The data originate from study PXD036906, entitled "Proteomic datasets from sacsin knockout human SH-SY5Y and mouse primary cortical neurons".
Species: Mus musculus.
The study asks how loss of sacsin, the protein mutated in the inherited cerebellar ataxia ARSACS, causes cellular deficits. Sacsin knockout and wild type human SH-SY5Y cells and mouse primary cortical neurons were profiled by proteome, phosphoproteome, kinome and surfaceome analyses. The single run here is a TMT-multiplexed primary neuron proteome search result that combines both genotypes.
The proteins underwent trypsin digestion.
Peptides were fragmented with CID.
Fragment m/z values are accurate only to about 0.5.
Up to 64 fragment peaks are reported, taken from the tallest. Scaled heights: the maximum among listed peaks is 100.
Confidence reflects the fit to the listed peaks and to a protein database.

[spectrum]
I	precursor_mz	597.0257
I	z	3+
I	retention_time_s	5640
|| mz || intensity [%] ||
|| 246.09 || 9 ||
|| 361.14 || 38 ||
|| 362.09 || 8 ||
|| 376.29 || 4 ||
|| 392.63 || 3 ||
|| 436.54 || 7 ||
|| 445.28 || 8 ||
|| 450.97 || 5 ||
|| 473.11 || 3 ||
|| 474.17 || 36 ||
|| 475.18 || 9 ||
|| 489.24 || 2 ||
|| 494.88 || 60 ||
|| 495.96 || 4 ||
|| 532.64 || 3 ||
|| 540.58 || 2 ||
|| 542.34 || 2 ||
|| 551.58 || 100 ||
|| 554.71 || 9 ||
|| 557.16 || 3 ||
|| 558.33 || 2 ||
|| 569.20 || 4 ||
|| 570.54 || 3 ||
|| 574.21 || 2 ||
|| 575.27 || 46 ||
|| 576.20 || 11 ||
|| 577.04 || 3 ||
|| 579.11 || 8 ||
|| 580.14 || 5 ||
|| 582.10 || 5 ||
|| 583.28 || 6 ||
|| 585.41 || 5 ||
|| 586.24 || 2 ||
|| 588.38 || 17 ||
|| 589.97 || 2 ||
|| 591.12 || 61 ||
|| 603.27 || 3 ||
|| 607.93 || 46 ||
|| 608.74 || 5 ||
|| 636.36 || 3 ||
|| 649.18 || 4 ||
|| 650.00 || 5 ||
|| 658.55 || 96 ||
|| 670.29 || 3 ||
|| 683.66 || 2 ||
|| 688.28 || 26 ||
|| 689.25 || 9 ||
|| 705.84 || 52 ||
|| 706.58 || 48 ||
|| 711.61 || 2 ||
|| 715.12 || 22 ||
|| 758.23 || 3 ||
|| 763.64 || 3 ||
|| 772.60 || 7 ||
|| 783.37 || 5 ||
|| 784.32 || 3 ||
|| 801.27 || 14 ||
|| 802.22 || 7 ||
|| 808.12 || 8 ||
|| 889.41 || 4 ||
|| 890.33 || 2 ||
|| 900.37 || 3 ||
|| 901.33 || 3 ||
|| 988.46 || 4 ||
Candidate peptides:
- [+229.1629]-TLTSGSLVLLTLDAR [99%]
Elemental formula: C76[13C]4H142N19[15N]O25
Precursor error: -0.4 ppm
Intensity explained: 75%
Backbone bonds with an ion: 7 of 14
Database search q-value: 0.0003
Protein: AP-3 complex subunit beta-2 (Ap3b2, Q9JME5)
Location: 1038-1052
Organism: Mus musculus
Peak labels: 551.58: b9^2, 658.55: b11^2, 591.12: precursor-H2O^3, 494.88: b8^2, 705.84: b12-H2O^2, 607.93: b10^2, 575.27: y5, 361.14: y3, 474.17: y4, 688.28: y6, 715.12: b12^2, 801.27: y7, 576.20: y5 M+1, 246.09: y2, 475.18: y4 M+1, 445.28: b7^2, 362.09: y3 M+1, 802.22: y7 M+1, 889.41: b7, 988.46: b8, 900.37: y8, 670.29: y6-H2O, 890.33: b7 M+1